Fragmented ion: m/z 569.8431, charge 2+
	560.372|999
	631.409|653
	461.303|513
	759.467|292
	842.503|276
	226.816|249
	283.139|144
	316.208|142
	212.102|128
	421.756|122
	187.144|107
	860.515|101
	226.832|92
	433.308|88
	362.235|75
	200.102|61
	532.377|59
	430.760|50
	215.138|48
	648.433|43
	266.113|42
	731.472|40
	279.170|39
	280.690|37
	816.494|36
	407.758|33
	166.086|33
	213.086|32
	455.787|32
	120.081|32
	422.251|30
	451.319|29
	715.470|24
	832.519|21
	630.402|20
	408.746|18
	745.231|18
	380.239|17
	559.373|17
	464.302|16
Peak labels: 166.086 -> y1+, 279.170 -> y2+, 362.235 -> b1+, 461.303 -> b2+, 560.372 -> b3+, 631.409 -> b4+, 759.467 -> b5+, 860.515 -> b6+, 842.503 -> b6-H2O+, 433.308 -> a2+, 532.377 -> a3+, 731.472 -> a5+, 832.519 -> a6+, 187.144 -> internal TL-CO, 200.102 -> internal AQ, 215.138 -> internal TL, 120.081 -> imm(F)
ID: [+304.2071]-GVVAQTLF, 99%
Theoretical neutral mass: 1137.6718 Da
Explained intensity: 71%
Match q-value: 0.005
Protein: Twitching motility protein (pilT, Q6MGS0)
Protein positions: 263-270
Species: Bdellovibrio bacteriovorus
Precursor neutral mass: 1137.672 Da
Specificity: one end was not made by the enzyme
Residues whose order the peaks leave open: none

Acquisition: The enzyme used for digestion was trypsin. Note that the instrument was Orbitrap Fusion Lumos.